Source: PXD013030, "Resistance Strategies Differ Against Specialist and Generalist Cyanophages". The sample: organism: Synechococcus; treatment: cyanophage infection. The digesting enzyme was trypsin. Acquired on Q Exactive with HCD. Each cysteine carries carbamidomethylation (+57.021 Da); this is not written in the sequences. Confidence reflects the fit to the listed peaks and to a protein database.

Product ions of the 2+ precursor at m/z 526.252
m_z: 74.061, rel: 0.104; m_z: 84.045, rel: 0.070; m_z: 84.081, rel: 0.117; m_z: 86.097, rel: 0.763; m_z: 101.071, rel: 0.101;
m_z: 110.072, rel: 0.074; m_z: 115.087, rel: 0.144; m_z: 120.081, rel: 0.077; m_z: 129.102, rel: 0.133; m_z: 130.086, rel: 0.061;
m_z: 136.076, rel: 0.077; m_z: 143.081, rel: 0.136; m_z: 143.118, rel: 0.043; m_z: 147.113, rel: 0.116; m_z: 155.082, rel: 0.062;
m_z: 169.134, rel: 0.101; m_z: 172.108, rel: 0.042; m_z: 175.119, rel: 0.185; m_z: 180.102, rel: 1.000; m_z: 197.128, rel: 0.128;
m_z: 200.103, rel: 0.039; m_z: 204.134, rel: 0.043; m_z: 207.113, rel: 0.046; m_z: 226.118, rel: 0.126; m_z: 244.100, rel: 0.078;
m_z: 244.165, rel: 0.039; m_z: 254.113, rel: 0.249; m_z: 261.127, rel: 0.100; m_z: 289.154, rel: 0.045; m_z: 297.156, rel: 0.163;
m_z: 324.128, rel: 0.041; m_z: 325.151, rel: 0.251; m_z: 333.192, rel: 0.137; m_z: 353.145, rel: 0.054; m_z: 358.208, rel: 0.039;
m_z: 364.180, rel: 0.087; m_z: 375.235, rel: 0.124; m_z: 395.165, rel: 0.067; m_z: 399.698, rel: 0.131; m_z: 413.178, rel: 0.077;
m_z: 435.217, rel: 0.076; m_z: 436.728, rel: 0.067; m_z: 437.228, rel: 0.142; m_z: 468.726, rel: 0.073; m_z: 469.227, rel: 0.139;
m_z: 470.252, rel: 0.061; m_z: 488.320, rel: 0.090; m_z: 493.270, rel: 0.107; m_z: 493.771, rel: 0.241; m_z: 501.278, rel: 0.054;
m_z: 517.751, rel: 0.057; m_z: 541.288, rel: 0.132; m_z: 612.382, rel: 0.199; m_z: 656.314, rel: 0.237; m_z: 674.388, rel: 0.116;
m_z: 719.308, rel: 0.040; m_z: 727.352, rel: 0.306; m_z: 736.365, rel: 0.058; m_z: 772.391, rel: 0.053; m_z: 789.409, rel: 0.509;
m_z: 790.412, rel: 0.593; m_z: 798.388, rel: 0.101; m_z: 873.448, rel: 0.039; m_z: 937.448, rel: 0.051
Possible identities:
1. (-17.03)-QAAAADAHWK 0.99
Monoisotopic mass: 1050.4883 Da; Matched intensity: 33%; Stretches of unproven order: Q1-A2
Interpreted peaks: a1 at 84.05, imm(K-NH3) at 84.08, imm(Q) at 101.07, imm(H) at 110.07, y1-H2O at 129.10, y1-NH3 at 130.09, y1 at 147.11, a2 at 155.08, a3 at 226.12, b3 at 254.11, a4 at 297.16, DAH internal at 324.13, b4 at 325.15, y2 at 333.19, y6(2+) at 364.18, ADAH internal at 395.17, y7(2+) at 399.70, y8(2+) at 435.22, y3 at 470.25, y4 at 541.29, y5 at 656.31, b8 at 719.31, y6 at 727.35, y7 at 798.39